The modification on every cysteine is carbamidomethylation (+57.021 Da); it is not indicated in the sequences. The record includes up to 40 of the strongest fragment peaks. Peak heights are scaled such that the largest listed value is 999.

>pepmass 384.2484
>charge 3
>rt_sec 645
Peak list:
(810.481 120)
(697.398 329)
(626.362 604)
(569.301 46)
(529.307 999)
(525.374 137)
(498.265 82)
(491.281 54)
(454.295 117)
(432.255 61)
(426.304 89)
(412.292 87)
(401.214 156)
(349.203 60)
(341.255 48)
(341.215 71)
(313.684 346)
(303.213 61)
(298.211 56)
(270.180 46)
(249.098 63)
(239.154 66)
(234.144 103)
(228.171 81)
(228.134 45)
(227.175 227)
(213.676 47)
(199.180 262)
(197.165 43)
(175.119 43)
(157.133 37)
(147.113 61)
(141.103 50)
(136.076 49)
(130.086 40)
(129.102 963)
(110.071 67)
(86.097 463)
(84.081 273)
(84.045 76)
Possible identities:
1. VKIIAPPERK | 0.99
Monoisotopic mass: 1149.7234 Da
Error: -0.0 ppm
Explained intensity: 81%
Bond coverage: 8 of 9
Measured neutral mass: 1149.723 Da
Stretches of unproven order: V1-K2
Peak annotations: 84.045 is imm E-H2O, 84.081 is imm K-NH3, 86.097 is imm L/I, 129.102 is y1-H2O, 130.086 is y1-NH3, 147.113 is y1, 199.180 is internal II-CO, 227.175 is internal II, 228.171 is b2, 298.211 is internal IIA, 303.213 is y2, 313.684 is y5^2, 341.255 is b3, 349.203 is y6^2, 426.304 is internal KIIA, 432.255 is y3, 525.374 is b5, 529.307 is y4, 626.362 is y5, 697.398 is y6, 810.481 is y7

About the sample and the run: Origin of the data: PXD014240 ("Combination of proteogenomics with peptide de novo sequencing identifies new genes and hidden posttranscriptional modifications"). Sample origin: Sordaria macrospora. The sample: strain: R19027 (wild type); genotype: wild type; genome: PRJNA391581; material: mycelium; time: 7 days; medium: BMM liquid medium; method: trypsin digestion, pH 8. Digest: trypsin.